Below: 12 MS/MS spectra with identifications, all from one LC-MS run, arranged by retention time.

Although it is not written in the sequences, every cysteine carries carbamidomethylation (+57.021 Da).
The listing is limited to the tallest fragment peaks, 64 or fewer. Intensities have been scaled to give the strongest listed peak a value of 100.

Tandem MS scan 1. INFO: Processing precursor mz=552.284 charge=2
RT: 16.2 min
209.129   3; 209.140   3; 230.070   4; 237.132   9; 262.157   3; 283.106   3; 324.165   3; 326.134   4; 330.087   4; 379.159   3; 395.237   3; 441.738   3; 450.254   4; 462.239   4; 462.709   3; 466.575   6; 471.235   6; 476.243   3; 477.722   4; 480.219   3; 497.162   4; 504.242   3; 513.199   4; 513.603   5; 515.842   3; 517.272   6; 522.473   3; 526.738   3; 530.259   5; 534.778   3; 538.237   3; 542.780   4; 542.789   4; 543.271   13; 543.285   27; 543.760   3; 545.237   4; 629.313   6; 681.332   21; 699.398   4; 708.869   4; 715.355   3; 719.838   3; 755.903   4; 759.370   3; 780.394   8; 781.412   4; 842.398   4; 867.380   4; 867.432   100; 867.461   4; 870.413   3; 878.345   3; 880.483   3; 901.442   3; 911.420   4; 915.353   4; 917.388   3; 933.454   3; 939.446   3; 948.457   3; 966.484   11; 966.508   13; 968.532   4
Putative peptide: HVSVYQSGAR
Estimated confidence: highly likely
Elemental formula: C47H74N16O15; Neutral mass: 1102.553 Da
Peak annotations: a(2) (209.14), b(2) (237.13), b(3) (324.17), YQS internal (379.16), precursor-H2O++ (543.29), precursor-NH3++ (543.76), y(6) (681.33), y(7) (780.39), y(8) (867.43), b(9)-H2O (911.42), y(9) (966.51)

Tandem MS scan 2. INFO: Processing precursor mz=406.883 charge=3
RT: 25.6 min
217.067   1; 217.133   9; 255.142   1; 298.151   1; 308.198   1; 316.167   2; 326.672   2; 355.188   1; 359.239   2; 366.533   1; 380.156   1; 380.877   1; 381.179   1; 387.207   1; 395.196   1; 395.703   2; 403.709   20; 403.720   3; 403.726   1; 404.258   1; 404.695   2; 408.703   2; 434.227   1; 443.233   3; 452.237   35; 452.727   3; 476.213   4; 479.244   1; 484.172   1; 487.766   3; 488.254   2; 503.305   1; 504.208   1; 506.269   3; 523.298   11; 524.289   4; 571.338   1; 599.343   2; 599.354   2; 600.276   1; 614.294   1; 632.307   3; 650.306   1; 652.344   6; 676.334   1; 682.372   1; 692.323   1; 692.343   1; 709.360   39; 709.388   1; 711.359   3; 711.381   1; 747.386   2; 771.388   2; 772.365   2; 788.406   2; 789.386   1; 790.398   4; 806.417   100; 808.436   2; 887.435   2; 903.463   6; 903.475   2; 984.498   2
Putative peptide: MIAPPGEGYKR
Estimated confidence: almost certain
Elemental formula: C54H87N15O15S; Neutral mass: 1217.627 Da
Peak annotations: a(2) (217.13), b(3) (316.17), y(5)++ (326.67), y(6)++ (355.19), PPGE internal (381.18), y(7)-NH3++ (395.20), y(7)++ (403.71), y(8)-H2O++ (443.23), y(8)++ (452.24), y(9)-NH3++ (479.24), y(9)++ (487.77), PGEGY internal (504.21), y(4)-NH3 (506.27), y(4) (523.30), PGEGYK internal (632.31), y(5) (652.34), y(6)-NH3 (692.34), y(6) (709.36), y(7)-H2O (788.41), y(7)-NH3 (789.39), y(7) (806.42), y(8) (903.46)

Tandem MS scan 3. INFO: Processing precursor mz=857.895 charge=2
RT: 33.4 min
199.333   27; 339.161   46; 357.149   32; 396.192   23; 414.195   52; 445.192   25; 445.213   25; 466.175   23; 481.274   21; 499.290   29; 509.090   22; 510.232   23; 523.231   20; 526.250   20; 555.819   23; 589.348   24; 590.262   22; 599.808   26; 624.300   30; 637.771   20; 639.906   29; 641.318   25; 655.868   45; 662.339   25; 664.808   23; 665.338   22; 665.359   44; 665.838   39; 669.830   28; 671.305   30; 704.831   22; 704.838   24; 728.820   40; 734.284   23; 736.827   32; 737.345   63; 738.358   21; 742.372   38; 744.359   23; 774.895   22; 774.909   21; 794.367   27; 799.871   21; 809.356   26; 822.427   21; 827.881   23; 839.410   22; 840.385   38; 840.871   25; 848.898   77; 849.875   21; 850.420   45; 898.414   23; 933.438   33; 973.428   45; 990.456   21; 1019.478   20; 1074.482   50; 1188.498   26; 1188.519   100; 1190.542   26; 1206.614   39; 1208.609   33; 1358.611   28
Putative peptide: ELNGLNTNYSSVM(ox)EK
Estimated confidence: almost certain
Elemental formula: C71H115N19O28S; Neutral mass: 1713.775 Da
Peak annotations: b(3)-H2O (339.16), b(4)-H2O (396.19), b(4) (414.20), b(6)-NH3 (624.30), b(6) (641.32), y(12)-NH3++ (671.31), y(13)-CH4SO++ (704.84), y(13)++ (736.83), b(7) (742.37), precursor-H2O++ (848.90), y(8) (973.43), b(9) (1019.48), y(9) (1074.48), y(10) (1188.52), y(12) (1358.61)

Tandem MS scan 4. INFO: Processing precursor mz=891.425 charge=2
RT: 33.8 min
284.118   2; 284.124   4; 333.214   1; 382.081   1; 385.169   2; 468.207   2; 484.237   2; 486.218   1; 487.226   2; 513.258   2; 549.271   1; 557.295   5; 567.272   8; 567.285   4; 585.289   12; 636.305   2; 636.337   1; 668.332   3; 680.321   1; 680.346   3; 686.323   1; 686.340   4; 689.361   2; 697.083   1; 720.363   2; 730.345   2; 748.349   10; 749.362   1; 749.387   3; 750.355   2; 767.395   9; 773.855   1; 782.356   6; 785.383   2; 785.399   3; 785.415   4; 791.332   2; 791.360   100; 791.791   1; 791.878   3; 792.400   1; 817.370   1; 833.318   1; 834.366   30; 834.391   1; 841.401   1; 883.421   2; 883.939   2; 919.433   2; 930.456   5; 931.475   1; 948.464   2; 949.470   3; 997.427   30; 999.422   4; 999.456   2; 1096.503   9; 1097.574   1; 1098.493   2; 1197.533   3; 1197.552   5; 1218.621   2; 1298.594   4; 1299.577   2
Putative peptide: TVPDATTVYPCDESVK
Estimated confidence: highly likely
Elemental formula: C76H120N18O29S; Neutral mass: 1780.835 Da
Peak annotations: PDA internal (284.12), y(3) (333.21), PDAT internal (385.17), b(5) (484.24), PDATT internal (486.22), a(6) (557.30), b(6)-H2O (567.27), b(6) (585.29), b(7)-H2O (668.33), b(7) (686.34), b(8)-H2O (767.40), y(14)-H2O++ (782.36), b(8) (785.40), y(14)++ (791.36), y(7) (834.37), b(9)-H2O (930.46), b(9) (948.46), y(8) (997.43), y(9) (1096.50), y(10) (1197.55), y(11) (1298.59)

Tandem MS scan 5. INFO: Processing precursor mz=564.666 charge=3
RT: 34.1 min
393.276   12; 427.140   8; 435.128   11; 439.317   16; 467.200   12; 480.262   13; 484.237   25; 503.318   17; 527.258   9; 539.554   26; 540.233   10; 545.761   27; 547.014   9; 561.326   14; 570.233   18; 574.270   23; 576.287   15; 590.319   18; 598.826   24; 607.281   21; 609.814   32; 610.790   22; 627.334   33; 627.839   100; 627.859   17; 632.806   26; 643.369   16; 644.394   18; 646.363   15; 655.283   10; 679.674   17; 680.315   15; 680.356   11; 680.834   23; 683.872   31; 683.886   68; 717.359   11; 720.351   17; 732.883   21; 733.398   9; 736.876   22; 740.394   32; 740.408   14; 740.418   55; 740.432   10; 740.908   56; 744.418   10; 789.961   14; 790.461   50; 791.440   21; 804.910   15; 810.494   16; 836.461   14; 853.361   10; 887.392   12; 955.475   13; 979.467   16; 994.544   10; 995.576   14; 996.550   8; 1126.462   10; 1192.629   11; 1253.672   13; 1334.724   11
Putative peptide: IVIIGSNGQLGHDIKK
Estimated confidence: almost certain
Elemental formula: C75H130N22O22; Neutral mass: 1690.976 Da
Peak annotations: y(4) (503.32), y(11)-NH3++ (590.32), y(11)++ (598.83), y(12)++ (627.33), y(13)++ (683.87), y(14)++ (740.42), y(15)++ (789.96), y(7) (810.49), b(10) (995.58), y(12) (1253.67)

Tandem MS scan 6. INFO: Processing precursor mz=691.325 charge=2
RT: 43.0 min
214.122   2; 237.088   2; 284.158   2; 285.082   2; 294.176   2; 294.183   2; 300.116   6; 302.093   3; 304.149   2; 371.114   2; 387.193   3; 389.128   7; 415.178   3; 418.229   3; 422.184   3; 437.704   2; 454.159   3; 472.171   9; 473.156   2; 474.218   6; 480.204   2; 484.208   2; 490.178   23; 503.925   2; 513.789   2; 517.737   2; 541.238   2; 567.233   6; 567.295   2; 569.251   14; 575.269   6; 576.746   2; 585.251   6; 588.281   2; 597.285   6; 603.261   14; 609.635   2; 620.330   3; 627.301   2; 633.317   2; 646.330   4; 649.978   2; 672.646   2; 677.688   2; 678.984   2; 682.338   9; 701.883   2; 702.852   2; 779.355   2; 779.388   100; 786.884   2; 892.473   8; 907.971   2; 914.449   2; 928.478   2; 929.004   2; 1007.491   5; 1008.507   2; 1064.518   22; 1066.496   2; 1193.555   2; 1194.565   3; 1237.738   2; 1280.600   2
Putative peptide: TSEGDIPIFCSR
Estimated confidence: almost certain
Elemental formula: C58H92N16O21S; Neutral mass: 1380.635 Da
Peak annotations: b(3)-H2O (300.12), SEGD internal (389.13), y(3) (422.18), b(5)-H2O (472.17), b(5) (490.18), y(4) (569.25), a(6) (575.27), b(6)-H2O (585.25), y(10)-H2O++ (588.28), y(10)++ (597.29), b(6) (603.26), y(5) (682.34), y(6) (779.39), y(7) (892.47), y(8) (1007.49), y(9) (1064.52), y(10) (1193.56), y(10) isotope (1194.57), y(11) (1280.60)

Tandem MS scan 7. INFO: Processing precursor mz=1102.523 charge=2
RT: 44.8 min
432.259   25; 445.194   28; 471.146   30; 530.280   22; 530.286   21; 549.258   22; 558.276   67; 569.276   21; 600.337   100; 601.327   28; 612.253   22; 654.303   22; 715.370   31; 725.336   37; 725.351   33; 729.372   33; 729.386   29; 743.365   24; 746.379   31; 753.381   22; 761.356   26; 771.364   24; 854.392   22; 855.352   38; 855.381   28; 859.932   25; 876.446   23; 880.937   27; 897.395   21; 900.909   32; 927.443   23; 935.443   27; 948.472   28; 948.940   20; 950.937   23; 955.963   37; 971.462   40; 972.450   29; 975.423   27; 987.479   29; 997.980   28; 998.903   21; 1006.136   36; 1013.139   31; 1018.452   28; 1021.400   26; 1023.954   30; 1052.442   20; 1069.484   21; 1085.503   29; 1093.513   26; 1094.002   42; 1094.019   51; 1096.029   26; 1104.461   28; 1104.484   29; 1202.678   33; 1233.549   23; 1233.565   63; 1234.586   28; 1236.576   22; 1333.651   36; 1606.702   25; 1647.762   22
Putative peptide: ETVDLNAEVFDNQEPAGEVK
Estimated confidence: highly likely
Elemental formula: C94H146N24O37; Neutral mass: 2203.031 Da
Peak annotations: b(4) (445.19), a(5) (530.29), b(5) (558.28), y(6) (600.34), b(6)-H2O (654.30), b(7)-H2O (725.35), y(7) (729.37), b(7) (743.37), b(8)-H2O (854.39), b(8)-NH3 (855.38), b(9) (971.46), y(18)++ (987.48), y(10)-NH3 (1069.48), precursor-H2O++ (1093.51), precursor-NH3++ (1094.00), precursor-H2O++ isotope (1094.02), b(11) (1233.57)

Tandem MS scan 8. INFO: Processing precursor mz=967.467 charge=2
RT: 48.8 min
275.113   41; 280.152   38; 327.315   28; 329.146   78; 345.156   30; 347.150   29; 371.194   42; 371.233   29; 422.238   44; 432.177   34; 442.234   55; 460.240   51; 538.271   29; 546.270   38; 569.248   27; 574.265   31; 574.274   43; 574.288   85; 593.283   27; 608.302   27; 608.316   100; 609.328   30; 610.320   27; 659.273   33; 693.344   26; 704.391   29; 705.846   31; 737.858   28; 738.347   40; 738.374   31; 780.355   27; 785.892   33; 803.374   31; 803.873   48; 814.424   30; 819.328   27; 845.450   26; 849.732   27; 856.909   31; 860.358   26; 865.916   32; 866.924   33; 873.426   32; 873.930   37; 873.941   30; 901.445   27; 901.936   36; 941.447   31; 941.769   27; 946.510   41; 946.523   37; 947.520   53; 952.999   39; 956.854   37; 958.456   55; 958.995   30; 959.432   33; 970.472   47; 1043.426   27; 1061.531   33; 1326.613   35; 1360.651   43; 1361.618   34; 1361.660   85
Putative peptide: STTGLNPSDDPQIWFQK
Estimated confidence: almost certain
Elemental formula: C86H128N22O29; Neutral mass: 1932.919 Da
Peak annotations: b(4)-H2O (329.15), b(4) (347.15), y(3) (422.24), b(5)-H2O (442.23), b(5) (460.24), b(6) (574.29), y(4) (608.32), y(12)++ (737.86), y(15)++ (873.43), y(15)++ isotope (873.93), y(7) (946.51), precursor-H2O++ (958.46), y(8) (1061.53), b(13) (1326.61), y(11) (1360.65)

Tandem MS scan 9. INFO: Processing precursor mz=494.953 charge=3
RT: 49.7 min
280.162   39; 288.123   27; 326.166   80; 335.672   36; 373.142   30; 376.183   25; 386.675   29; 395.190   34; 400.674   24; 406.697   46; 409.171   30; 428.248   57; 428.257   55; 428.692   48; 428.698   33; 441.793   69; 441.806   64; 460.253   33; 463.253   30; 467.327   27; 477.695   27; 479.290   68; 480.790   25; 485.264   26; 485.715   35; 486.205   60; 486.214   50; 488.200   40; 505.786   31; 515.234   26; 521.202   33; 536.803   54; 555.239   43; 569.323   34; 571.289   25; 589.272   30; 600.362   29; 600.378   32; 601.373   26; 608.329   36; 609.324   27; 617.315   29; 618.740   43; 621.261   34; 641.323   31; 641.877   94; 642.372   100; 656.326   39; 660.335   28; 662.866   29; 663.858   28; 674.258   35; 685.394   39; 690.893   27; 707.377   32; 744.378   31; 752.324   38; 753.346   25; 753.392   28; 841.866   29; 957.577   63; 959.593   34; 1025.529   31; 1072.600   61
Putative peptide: LSPLDPFIDKPIK
Estimated confidence: highly likely
Elemental formula: C71H115N15O19; Neutral mass: 1481.837 Da
Peak annotations: b(3)-H2O (280.16), y(8)++ (479.29), y(9)++ (536.80), y(5) (600.38), y(11)++ (641.88), y(12)++ (685.39), y(8) (957.58), y(9) (1072.60)

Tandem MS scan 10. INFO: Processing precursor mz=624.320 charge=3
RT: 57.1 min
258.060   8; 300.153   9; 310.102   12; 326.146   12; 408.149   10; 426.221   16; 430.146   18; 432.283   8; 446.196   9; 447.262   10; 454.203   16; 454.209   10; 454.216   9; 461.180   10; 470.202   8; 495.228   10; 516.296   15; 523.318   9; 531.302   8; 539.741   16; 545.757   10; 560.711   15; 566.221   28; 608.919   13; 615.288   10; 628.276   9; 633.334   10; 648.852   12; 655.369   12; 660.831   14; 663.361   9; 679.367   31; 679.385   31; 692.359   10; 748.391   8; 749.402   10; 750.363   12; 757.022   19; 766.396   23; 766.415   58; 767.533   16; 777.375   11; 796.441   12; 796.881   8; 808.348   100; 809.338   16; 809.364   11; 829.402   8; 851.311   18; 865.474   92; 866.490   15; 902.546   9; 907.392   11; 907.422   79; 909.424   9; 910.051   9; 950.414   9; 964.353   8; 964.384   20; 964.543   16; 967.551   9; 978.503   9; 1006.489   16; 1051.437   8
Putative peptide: THDPDLEVVVSYIDIR
Estimated confidence: highly likely
Elemental formula: C83H131N21O28; Neutral mass: 1869.938 Da
Peak annotations: a(3) (326.15), b(8)++ (454.21), b(5) (566.22), y(5) (679.39), y(6)-H2O (748.39), y(6) (766.42), b(7) (808.35), y(7) (865.47), b(8) (907.42), y(8) (964.54), b(9) (1006.49)

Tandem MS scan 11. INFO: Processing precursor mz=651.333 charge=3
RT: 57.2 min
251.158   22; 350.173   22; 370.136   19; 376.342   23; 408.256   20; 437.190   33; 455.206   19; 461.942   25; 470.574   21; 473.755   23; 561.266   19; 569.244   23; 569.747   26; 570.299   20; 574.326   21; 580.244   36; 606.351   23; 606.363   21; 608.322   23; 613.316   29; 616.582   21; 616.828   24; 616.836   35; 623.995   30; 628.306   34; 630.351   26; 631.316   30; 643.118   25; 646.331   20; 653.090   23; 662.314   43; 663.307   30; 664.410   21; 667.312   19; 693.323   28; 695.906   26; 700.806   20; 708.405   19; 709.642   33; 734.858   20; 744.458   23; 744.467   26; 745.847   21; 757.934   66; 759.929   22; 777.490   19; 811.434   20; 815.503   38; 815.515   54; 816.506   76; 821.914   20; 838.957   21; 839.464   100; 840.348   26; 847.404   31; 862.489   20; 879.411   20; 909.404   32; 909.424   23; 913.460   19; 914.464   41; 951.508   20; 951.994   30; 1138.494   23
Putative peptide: FKIELLAPMSEIEEM(ox)R
Estimated confidence: highly likely
Elemental formula: C86H142N20O27S2; Neutral mass: 1950.977 Da
Peak annotations: b(7)++ (408.26), y(7)++ (455.21), y(9)++ (569.24), y(9)++ isotope (569.75), y(4) (580.24), b(11)++ (630.35), y(5) (693.32), b(6) (744.47), b(7) (815.50), y(7) (909.40)

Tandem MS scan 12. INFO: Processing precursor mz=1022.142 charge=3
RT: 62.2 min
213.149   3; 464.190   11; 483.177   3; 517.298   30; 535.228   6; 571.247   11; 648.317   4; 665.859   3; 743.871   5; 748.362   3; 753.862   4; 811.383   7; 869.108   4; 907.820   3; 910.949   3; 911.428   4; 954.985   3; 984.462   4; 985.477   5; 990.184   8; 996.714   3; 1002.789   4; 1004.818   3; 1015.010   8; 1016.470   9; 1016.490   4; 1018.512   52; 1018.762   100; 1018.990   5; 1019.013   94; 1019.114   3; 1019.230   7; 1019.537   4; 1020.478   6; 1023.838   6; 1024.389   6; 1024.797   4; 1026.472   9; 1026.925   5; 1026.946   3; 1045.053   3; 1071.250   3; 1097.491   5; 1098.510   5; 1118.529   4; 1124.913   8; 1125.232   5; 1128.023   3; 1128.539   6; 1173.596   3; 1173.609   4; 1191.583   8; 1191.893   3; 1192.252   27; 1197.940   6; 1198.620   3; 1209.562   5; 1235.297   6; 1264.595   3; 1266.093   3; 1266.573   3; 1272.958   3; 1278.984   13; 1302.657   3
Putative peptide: TGMNLSDFERIEINEAFASQYLACER
Estimated confidence: highly likely
Elemental formula: C131H202N36O45S2; Neutral mass: 3063.404 Da
Peak annotations: y(3) (464.19), y(4) (535.23), y(5) (648.32), b(13)++ (753.86), y(6) (811.38), b(17)++ (984.46), precursor-NH3+++ (1016.47), y(8) (1026.47), y(9) (1097.49), b(20)-H2O++ (1118.53), b(11) (1264.60), y(21)-NH3++ (1266.09)

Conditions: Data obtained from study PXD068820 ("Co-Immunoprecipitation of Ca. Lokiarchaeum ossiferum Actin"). The biological material was derived from Candidatus Lokiarchaeum ossiferum. The sample: material: formaldehyde-crosslinked cell lysate; treatment: anti-Lokiactin antibody pull-down; extract: immunoprecipitation, on-bead digest. The sample was digested using trypsin. Instrument = timsTOF HT.